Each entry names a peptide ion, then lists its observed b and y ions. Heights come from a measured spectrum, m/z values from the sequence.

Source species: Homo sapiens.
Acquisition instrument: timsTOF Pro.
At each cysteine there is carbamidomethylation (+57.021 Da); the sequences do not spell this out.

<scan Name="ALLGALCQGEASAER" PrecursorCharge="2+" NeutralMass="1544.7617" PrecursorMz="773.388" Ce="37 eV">
<peaks>
  <pt mz="426.271" ab="38" assignment="b5"/>
  <pt mz="533.268" ab="23" assignment="y5"/>
  <pt mz="539.355" ab="38" assignment="b6"/>
  <pt mz="662.310" ab="66" assignment="y6"/>
  <pt mz="719.332" ab="59" assignment="y7"/>
  <pt mz="827.444" ab="100" assignment="b8"/>
  <pt mz="847.390" ab="35" assignment="y8"/>
  <pt mz="884.466" ab="15" assignment="b9"/>
  <pt mz="1007.421" ab="40" assignment="y9"/>
  <pt mz="1120.505" ab="13" assignment="y10"/>
  <pt mz="1191.542" ab="23" assignment="y11"/>
  <pt mz="1242.615" ab="22" assignment="b13"/>
  <pt mz="1248.564" ab="33" assignment="y12"/>
</peaks>
</scan>

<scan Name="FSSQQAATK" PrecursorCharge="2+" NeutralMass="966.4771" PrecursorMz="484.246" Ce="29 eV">
<peaks>
  <pt mz="390.235" ab="37" assignment="y4"/>
  <pt mz="518.293" ab="68" assignment="y5"/>
  <pt mz="646.352" ab="100" assignment="y6"/>
  <pt mz="733.384" ab="57" assignment="y7"/>
  <pt mz="820.416" ab="52" assignment="y8"/>
</peaks>
</scan>

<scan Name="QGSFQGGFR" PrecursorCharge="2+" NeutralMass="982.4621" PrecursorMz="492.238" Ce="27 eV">
<peaks>
  <pt mz="273.119" ab="33" assignment="b3"/>
  <pt mz="322.187" ab="29" assignment="y2"/>
  <pt mz="379.209" ab="40" assignment="y3"/>
  <pt mz="436.230" ab="30" assignment="y4"/>
  <pt mz="548.246" ab="19" assignment="b5"/>
  <pt mz="564.289" ab="100" assignment="y5"/>
  <pt mz="711.357" ab="50" assignment="y6"/>
  <pt mz="798.389" ab="18" assignment="y7"/>
  <pt mz="855.411" ab="49" assignment="y8"/>
</peaks>
</scan>

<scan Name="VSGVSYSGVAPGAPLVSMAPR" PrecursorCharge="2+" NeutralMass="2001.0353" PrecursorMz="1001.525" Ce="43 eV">
<peaks>
  <pt mz="343.209" ab="82" assignment="y3"/>
  <pt mz="561.281" ab="50" assignment="y5"/>
  <pt mz="680.325" ab="93" assignment="b7"/>
  <pt mz="737.346" ab="86" assignment="b8"/>
  <pt mz="836.415" ab="70" assignment="b9"/>
  <pt mz="870.487" ab="47" assignment="y8"/>
  <pt mz="907.452" ab="65" assignment="b10"/>
  <pt mz="1095.598" ab="100" assignment="y11"/>
  <pt mz="1132.563" ab="49" assignment="b13"/>
  <pt mz="1166.635" ab="78" assignment="y12"/>
  <pt mz="1322.725" ab="83" assignment="y14"/>
  <pt mz="1572.820" ab="8" assignment="y16"/>
</peaks>
</scan>